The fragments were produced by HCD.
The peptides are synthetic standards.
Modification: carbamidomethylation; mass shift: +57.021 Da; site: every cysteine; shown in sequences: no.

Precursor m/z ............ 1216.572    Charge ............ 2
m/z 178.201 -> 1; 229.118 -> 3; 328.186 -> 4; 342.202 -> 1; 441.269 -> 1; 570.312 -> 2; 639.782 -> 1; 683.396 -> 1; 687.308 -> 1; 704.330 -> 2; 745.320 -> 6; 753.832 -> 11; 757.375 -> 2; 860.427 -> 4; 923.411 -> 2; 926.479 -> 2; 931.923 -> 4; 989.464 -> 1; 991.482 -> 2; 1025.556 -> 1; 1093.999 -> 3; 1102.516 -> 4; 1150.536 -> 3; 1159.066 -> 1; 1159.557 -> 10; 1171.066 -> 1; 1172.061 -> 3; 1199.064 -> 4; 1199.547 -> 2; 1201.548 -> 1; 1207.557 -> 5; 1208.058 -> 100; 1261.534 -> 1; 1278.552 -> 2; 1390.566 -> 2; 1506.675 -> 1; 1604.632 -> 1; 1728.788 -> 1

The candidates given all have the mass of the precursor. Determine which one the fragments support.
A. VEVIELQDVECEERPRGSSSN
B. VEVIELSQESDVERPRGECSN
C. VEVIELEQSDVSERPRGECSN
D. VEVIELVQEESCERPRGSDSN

Best fit: A

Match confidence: firm
Identified fragments:
- 229.118: b2
- 328.186: b3
- 342.202: int EVI
- 441.269: b4
- 570.312: b5
- 639.782: y11++
- 683.396: b6
- 687.308: y7-NH3
- 704.330: y7
- 745.320: y13-NH3++
- 753.832: y13++
- 860.427: y8
- 923.411: y16-NH3++
- 926.479: b8
- 931.923: y16++
- 989.464: y9
- 991.482: b16++
- 1025.556: b9
- 1093.999: y19-NH3++
- 1102.516: y19++
- 1150.536: b20++
- 1207.557: p-H2O++
- 1208.058: p-NH3++
- 1261.534: y11-NH3
- 1278.552: y11
- 1390.566: y12-NH3
- 1506.675: y13
- 1728.788: b14